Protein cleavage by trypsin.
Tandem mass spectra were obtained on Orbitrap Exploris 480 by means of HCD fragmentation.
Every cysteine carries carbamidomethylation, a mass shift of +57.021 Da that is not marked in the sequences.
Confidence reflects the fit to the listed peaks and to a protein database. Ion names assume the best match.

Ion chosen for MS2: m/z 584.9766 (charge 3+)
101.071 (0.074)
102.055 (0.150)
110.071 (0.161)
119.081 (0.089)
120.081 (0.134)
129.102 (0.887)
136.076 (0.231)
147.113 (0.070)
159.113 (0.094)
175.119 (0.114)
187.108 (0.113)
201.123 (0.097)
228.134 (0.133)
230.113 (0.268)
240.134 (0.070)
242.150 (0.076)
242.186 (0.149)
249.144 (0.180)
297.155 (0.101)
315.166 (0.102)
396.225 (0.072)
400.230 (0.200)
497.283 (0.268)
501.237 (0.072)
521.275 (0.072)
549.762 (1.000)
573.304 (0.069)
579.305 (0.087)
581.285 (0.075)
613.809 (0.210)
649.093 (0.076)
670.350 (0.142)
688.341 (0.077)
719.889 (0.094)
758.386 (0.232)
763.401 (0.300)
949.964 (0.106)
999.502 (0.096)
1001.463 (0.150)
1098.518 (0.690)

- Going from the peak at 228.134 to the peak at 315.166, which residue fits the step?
  Observed 87.032, residue mass 87.032, matched to serine (S).

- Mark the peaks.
  101.07: Q immonium | 102.06: E immonium | 159.11: internal SV-CO | 175.12: y1 | 187.11: internal SV | 201.12: internal LS | 228.13: b3 | 242.19: internal IK | 297.16: b4-H2O | 315.17: b4 | 396.23: b5-H2O | 501.24: y8(2+) | 549.76: y9(2+) | 579.31: parent-NH3(3+) | 613.81: y10(2+) | 670.35: y11(2+) | 688.34: y5 | 719.89: y12(2+) | 763.40: y13(2+) | 1001.46: y8 | 1098.52: y9

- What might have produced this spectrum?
  #1 GGLSVIKPPTDEQQQR 99%

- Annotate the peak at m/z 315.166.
  The peak at m/z 315.166 is assigned to b4, which represents the first 4 residues (GGLS), charge 1+.

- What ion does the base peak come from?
  That's y9(2+) at m/z 549.762, in other words the last 9 residues (PPTDEQQQR), charge 2+.